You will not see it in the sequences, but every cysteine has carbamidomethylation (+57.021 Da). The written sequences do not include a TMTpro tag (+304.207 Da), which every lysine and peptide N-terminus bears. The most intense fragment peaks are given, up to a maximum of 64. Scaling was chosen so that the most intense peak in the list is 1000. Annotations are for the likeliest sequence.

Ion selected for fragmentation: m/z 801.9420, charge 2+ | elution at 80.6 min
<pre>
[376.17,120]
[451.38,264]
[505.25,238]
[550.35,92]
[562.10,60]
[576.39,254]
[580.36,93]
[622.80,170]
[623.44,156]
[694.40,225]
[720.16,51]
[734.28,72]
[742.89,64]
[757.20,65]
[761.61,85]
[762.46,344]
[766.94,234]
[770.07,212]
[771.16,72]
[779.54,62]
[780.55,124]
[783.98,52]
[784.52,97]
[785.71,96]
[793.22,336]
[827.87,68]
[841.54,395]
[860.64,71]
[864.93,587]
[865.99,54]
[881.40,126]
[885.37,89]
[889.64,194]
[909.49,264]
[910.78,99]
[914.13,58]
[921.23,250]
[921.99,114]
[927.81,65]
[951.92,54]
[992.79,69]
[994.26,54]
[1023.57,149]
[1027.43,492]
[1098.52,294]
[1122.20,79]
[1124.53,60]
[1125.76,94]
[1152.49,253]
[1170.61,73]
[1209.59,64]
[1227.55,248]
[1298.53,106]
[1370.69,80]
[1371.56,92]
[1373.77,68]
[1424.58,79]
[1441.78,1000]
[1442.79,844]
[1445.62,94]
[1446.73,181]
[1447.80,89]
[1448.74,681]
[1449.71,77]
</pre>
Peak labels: {"y1": 451.38, "y2": 580.36, "y3": 694.40, "y4": 841.54, "y5": 1027.43, "y6": 1098.52, "y7": 1227.55, "b1": 376.17, "b2": 505.25, "b3": 576.39, "b4": 762.46, "b5": 909.49, "b6": 1023.57, "b7": 1152.49, "y7-H2O": 1209.59, "a7": 1124.53, "parent-H2O(2+)": 793.22}
Best candidate: AEAWFNEK (99%)
Modified residues: only the fixed ones
Formula: C62[13C]14H113N13[15N]4O20
Monoisotopic mass: 1601.8699 Da
Intensity explained: 36%
Cleavages seen: 7 of 7
Observed mass: 1601.869 Da
Cleavage: one end was not made by the enzyme
Residues whose order the peaks leave open: none

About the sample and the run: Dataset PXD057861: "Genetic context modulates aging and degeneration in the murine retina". This sample is of Mus musculus origin. Proteolysis was carried out with trypsin. The measurements used Orbitrap Eclipse as the mass spectrometer and CID for fragmentation. Fragments were measured at unit resolution, so match them within 0.5 m/z.